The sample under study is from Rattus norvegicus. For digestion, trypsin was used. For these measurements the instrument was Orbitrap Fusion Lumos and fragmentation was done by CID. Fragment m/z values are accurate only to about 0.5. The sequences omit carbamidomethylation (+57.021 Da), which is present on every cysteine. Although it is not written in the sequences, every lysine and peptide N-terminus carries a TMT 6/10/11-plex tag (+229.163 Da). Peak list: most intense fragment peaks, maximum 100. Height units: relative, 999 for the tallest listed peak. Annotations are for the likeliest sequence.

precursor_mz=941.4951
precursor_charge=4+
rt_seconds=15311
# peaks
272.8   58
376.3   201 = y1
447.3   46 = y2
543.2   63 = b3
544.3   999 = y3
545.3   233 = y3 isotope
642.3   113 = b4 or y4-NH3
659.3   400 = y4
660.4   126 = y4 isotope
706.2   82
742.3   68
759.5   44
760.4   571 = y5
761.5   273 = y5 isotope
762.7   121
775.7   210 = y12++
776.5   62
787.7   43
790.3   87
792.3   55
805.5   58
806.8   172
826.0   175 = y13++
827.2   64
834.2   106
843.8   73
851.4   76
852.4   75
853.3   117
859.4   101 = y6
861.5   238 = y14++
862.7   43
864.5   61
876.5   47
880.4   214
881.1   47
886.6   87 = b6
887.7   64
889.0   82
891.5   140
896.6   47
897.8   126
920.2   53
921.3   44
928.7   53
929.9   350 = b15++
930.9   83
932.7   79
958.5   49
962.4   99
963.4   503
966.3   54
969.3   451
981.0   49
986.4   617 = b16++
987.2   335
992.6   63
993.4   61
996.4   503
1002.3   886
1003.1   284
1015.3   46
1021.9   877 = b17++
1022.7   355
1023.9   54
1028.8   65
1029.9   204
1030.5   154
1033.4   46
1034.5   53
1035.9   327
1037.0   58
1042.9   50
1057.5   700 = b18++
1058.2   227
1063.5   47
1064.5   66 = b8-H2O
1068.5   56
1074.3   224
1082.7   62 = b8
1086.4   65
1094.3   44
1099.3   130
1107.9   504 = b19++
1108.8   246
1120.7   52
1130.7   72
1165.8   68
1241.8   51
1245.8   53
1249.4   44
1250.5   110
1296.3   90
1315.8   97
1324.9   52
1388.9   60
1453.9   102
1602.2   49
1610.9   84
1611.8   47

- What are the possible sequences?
  AQNVPFPVSTLVEFVIAATDCTGQEVTDPAK
Confidence in the match: 0.99

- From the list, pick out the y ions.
  y1, y2, y3, y4, y5, y6, y12, y13 and y14.